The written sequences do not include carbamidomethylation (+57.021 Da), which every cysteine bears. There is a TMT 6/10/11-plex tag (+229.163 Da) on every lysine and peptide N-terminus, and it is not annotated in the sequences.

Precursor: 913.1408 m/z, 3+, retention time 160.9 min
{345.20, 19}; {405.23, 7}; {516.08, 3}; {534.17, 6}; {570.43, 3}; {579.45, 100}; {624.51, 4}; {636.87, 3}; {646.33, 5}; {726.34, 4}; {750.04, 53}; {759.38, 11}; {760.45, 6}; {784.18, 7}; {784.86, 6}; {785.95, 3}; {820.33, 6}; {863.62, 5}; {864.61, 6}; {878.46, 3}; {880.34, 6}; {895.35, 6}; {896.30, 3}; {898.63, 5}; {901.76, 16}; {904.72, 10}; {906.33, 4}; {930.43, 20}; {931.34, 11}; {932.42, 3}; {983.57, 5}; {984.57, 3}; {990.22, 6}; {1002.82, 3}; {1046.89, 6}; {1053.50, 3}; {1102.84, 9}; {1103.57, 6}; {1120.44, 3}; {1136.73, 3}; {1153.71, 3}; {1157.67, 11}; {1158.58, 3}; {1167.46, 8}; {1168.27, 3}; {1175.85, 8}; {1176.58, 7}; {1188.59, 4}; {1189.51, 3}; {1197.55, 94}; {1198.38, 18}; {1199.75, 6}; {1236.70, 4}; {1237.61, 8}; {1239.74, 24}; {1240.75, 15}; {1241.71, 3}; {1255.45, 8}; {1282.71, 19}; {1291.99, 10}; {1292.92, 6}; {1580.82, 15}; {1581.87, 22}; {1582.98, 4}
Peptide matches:
* DPGFLFFADLIDARPVAEETER 99%
Modified residues: only the fixed ones | Elemental formula: C122[13C]4H190N29[15N]O38 | Monoisotopic mass: 2736.3962 Da | Explained intensity: 63% | Taxon: Paratrimastix pyriformis | Stretches of unproven order: P2-F4, A8-D9, A13-R14, P15-E18, T20-R22
Fragment matches: 345.20 -> b1 | 405.23 -> y3 | 534.17 -> y4 | 579.45 -> y10^2+ | 636.87 -> y11^2+ | 646.33 -> b4 | 750.04 -> y13^2+ | 759.38 -> b5 | 760.45 -> b5 iso1 | 878.46 -> a6 | 904.72 -> b14^2+ | 930.43 -> y8 | 931.34 -> y8 iso1 | 990.22 -> y17^2+ | 1053.50 -> b7 | 1102.84 -> b18^2+ | 1157.67 -> y10 | 1158.58 -> y10 iso1 | 1167.46 -> b19^2+ | 1197.55 -> y21^2+ | 1239.74 -> b9 | 1240.75 -> b9 iso1 | 1580.82 -> b12

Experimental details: The sample was taken from Paratrimastix pyriformis. The digestion used trypsin. Spectra from Orbitrap Fusion, fragmentation method CID. Fragment tolerance: 0.5 m/z.